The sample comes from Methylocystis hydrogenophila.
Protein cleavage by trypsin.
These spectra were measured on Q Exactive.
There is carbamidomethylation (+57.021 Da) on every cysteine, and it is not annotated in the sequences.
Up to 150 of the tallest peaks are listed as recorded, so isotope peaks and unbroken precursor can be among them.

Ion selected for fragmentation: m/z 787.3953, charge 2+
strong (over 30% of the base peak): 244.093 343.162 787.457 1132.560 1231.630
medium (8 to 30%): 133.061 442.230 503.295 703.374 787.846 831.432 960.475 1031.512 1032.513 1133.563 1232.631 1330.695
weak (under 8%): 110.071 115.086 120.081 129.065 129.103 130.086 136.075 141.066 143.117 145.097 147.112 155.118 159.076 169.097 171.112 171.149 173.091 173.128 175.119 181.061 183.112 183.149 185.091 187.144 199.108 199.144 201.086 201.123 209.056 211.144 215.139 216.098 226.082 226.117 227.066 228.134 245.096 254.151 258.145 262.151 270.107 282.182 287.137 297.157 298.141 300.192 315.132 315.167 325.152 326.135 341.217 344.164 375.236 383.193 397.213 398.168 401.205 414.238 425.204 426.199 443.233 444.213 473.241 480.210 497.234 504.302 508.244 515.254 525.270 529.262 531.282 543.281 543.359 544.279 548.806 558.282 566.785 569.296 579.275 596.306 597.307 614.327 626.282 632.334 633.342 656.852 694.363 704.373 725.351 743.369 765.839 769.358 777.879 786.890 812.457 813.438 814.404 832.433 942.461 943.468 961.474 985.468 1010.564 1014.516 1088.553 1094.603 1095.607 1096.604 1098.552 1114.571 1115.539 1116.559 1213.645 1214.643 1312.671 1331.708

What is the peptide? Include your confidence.
1. DQVVTAEQAEQLSR 99%

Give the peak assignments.
* 145.10 = int(TA-CO)
* 171.15 = int(VV-CO)
* 173.09 = int(TA)
* 173.13 = int(VT-CO)
* 175.12 = y1+
* 183.11 = int(VT-H2O)
* 199.14 = int(VV)
* 201.09 = int(AE)
* 201.12 = int(VT)
* 216.10 = a2+
* 226.08 = b2-H2O+
* 227.07 = b2-NH3+
* 228.13 = int(QV)
* 244.09 = b2+
* 245.10 = b2+ 13C
* 262.15 = y2+
* 282.18 = int(VVT-H2O)
* 300.19 = int(VVT)
* 315.17 = a3+
* 325.15 = b3-H2O+
* 326.14 = b3-NH3+
* 343.16 = b3+
* 344.16 = b3+ 13C
* 375.24 = y3+
* 401.21 = int(VTAE)
* 414.24 = a4+
* 425.20 = b4-NH3+
* 442.23 = b4+
* 443.23 = b4+ 13C
* 503.30 = y4+
* 504.30 = y4+ 13C
* 525.27 = b5-H2O+
* 543.28 = b5+
* 566.79 = y10++
* 596.31 = b6-H2O+
* 597.31 = b6-H2O+ 13C
* 632.33 = y5+
* 633.34 = y5+ 13C
* 656.85 = y12-H2O++
* 703.37 = y6+
* 704.37 = y6+ 13C
* 725.35 = b7-H2O+
* 814.40 = y7-NH3+
* 831.43 = y7+
* 832.43 = y7+ 13C
* 942.46 = b9+
* 943.47 = b9+ 13C
* 960.48 = y8+
* 961.47 = y8+ 13C
* 1031.51 = y9+
* 1032.51 = y9+ 13C
* 1115.54 = y10-NH3+
* 1132.56 = y10+
* 1133.56 = y10+ 13C
* 1231.63 = y11+
* 1232.63 = y11+ 13C
* 1330.70 = y12+
* 1331.71 = y12+ 13C

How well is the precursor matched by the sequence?
The calculated m/z comes out at 787.3945, for an error of +1.1 ppm.

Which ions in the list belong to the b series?
b2, b3, b4, b5 and b9.

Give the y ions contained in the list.
y1, y2, y3, y4, y5, y6, y7, y8, y9, y10, y11 and y12.

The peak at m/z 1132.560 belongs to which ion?
The peak at m/z 1132.560 is assigned to y10+, which represents the last 10 residues (TAEQAEQLSR), charge 1+.